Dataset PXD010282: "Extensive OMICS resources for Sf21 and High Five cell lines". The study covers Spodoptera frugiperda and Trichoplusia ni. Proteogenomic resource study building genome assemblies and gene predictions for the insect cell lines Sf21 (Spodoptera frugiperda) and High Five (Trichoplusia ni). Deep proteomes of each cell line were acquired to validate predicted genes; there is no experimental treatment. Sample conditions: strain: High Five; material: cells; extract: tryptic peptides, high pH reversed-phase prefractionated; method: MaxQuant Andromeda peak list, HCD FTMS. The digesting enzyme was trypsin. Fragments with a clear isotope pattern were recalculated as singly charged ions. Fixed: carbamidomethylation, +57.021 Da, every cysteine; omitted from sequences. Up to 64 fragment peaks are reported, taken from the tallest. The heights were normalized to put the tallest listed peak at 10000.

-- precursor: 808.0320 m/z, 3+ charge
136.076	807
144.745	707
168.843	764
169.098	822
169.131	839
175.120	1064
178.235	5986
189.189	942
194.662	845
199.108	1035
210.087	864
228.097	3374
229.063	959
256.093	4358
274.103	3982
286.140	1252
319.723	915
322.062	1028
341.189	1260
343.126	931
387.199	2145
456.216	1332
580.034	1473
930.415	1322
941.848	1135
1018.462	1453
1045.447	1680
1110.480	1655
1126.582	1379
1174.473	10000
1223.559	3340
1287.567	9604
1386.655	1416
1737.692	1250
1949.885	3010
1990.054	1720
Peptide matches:
1. DGTISPTSYNVIEDTTGM[+15.9949]HPDR | 0.90
Modifications: oxidation on M18; Precursor mass error: -0.5 ppm; Bond coverage: 8 of 21; From protein: Piwi-like protein Siwi (LOC113497222, A0A7E5VWI4); Residues: 828-849; Species: Trichoplusia ni
Explained peaks: 136.076 = imm Y | 175.120 = y1 | 199.108 = internal PT | 256.093 = b3-H2O | 274.103 = b3 | 286.140 = internal SPT | 387.199 = y3 | 456.216 = b5-H2O | 930.415 = y8 | 1018.462 = b19 2+ | 1045.447 = y9 | 1110.480 = y10-CH4SO | 1174.473 = y10 | 1287.567 = y11 | 1386.655 = y12